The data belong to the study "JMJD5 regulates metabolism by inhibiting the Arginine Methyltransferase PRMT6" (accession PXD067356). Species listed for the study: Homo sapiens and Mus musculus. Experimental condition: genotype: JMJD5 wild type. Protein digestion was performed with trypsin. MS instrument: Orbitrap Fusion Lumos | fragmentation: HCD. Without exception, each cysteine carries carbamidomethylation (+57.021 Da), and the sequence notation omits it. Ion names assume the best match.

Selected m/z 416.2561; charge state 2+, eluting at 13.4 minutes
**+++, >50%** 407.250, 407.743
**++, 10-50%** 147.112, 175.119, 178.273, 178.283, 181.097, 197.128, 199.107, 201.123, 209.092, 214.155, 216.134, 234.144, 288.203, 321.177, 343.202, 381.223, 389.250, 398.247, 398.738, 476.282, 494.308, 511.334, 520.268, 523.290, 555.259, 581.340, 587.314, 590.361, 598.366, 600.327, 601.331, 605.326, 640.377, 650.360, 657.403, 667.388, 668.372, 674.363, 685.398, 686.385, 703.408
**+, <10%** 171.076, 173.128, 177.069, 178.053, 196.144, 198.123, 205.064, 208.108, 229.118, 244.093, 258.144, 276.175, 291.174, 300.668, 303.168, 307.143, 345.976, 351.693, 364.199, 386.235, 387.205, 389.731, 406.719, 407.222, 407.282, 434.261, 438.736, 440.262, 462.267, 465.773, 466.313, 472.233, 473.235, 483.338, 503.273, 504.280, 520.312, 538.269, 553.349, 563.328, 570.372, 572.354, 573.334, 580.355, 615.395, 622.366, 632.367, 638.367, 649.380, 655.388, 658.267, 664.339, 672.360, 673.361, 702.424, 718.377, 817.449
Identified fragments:
147.112: y1
234.144: y2
321.177: y3
434.261: y4
590.361: y5
398.247: b3
511.334: b4
598.366: b5
685.398: b6
343.202: b6 2+
216.134: y2-H2O
303.168: y3-H2O
572.354: y5-H2O
573.334: y5-NH3
381.223: b3-NH3
494.308: b4-NH3
580.355: b5-H2O
581.340: b5-NH3
291.174: b5-NH3 2+
667.388: b6-H2O
668.372: b6-NH3
214.155: a2
483.338: a4
570.372: a5
657.403: a6
407.250: parent-H2O 2+
407.743: parent-NH3 2+
173.128: internal-IS-CO
201.123: internal-IS
Assignment: QIRISSK, secure
Explained intensity: 49% | Bond coverage: 5 of 6 | From protein: Protein LTV1 homolog (LTV1, Q96GA3) | Protein positions: 375-381 | Stretches of unproven order: Q1-I2